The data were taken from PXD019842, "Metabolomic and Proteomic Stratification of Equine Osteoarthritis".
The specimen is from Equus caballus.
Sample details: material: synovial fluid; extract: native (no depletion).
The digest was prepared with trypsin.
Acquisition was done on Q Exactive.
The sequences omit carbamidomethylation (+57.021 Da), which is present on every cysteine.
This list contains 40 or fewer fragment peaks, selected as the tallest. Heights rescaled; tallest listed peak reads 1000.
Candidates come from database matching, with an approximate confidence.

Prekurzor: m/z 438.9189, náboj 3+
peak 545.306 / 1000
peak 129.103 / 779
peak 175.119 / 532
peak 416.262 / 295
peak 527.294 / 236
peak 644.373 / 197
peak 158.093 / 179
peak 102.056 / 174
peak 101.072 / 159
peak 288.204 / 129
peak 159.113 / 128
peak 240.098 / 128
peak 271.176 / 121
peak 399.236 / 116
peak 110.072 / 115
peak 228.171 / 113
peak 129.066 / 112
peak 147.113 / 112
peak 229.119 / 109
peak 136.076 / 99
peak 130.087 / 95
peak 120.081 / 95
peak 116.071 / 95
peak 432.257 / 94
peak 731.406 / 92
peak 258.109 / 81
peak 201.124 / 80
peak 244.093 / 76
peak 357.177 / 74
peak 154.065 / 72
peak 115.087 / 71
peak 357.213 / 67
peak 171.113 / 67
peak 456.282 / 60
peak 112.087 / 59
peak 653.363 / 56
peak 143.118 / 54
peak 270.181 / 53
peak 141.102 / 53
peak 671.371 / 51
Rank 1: VKIDQSVEQLR
P(correct): 0.98
PTMs: none | Bond coverage: 8 of 10 | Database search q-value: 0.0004 | Source protein: Apolipoprotein A-IV (APOA4, F6RZ27) | Taxon: Equus caballus | Measured neutral mass: 1313.735 Da | Residues the ladder does not order: V1-K2, I3-D4
Fragment ions:
  101.072 Imm-Q
  102.056 Imm-E
  112.087 Imm-R-17
  158.093 y(1)-17
  175.119 y(1)
  201.124 internal ID-28
  228.171 b(2)
  229.119 internal ID
  240.098 internal EQ-18
  244.093 internal DQ
  258.109 internal EQ
  271.176 y(2)-17
  288.204 y(2)
  357.177 internal IDQ
  357.213 internal KID
  399.236 y(3)-17
  416.262 y(3)
  456.282 b(4)
  527.294 y(4)-18
  545.306 y(4)
  644.373 y(5)
  653.363 b(6)-18
  671.371 b(6)
  731.406 y(6)